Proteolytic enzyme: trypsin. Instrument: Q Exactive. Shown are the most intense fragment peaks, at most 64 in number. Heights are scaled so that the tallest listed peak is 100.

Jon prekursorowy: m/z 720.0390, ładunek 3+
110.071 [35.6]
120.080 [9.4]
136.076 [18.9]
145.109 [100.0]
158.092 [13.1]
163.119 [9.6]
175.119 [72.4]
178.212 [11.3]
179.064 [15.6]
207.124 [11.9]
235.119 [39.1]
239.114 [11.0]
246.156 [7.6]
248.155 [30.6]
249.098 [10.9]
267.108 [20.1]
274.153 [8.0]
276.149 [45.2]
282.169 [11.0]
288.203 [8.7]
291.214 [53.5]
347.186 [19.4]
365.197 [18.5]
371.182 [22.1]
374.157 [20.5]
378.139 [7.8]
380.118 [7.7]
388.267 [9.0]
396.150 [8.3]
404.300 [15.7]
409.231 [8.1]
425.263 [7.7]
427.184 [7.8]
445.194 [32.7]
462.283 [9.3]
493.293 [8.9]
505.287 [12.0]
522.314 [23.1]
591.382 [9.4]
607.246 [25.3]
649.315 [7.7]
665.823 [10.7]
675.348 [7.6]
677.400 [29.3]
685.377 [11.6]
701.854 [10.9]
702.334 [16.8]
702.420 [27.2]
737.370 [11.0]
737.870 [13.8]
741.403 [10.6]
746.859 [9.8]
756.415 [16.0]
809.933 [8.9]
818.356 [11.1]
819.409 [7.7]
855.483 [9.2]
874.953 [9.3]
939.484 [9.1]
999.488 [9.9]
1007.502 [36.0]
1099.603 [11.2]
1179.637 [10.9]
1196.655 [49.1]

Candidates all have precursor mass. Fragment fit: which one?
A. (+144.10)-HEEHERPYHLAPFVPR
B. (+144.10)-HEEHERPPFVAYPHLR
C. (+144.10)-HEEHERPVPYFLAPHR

Candidate B: (+144.10)-HEEHERPPFVAYPHLR.

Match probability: 0.99
Interpreted peaks: 110.071 (Imm-H), 120.080 (Imm-F), 136.076 (Imm-Y), 145.109 (cleaved tag), 158.092 (y1-NH3), 175.119 (y1), 282.169 (b1), 288.203 (y2), 378.139 (internal EEH-H2O), 396.150 (internal EEH), 425.263 (y3), 505.287 (y4-NH3), 522.314 (y4), 675.348 (internal PPFVAY), 685.377 (y5), 701.854 (b10++), 737.370 (b11++), 737.870 (b11++ M+1), 741.403 (y12++), 756.415 (y6), 809.933 (y13++), 855.483 (y7), 1099.603 (y9), 1179.637 (y10-NH3), 1196.655 (y10)